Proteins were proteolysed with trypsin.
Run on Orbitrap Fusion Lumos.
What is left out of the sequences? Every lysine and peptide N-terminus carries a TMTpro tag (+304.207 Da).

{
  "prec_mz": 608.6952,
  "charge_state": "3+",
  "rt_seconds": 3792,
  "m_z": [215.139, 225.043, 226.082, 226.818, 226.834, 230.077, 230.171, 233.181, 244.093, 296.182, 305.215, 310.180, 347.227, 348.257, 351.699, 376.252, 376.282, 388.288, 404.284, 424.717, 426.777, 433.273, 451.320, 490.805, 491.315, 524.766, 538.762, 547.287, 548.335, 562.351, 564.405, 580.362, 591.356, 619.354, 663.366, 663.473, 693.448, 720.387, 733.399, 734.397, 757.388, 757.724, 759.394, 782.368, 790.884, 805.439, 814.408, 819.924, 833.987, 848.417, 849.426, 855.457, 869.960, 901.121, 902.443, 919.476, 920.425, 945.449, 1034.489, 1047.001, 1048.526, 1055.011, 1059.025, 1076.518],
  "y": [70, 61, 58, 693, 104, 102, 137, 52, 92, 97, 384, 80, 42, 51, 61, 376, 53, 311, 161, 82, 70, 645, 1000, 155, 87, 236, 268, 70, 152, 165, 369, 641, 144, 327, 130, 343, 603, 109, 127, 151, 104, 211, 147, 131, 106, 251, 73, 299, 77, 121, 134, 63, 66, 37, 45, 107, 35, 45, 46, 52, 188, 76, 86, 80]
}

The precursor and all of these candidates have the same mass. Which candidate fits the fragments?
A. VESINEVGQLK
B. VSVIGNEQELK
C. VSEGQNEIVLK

VSEGQNEIVLK (C). b and y ions with a match: 3 for A, 6 for B and 8 for C.

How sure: almost certain
Peaks accounted for: 305.215 intact tag | 404.284 b1 | 451.320 y1 | 491.315 b2 | 564.405 y2 | 663.473 y3 | 805.439 b5 | 919.476 b6 | 1048.526 b7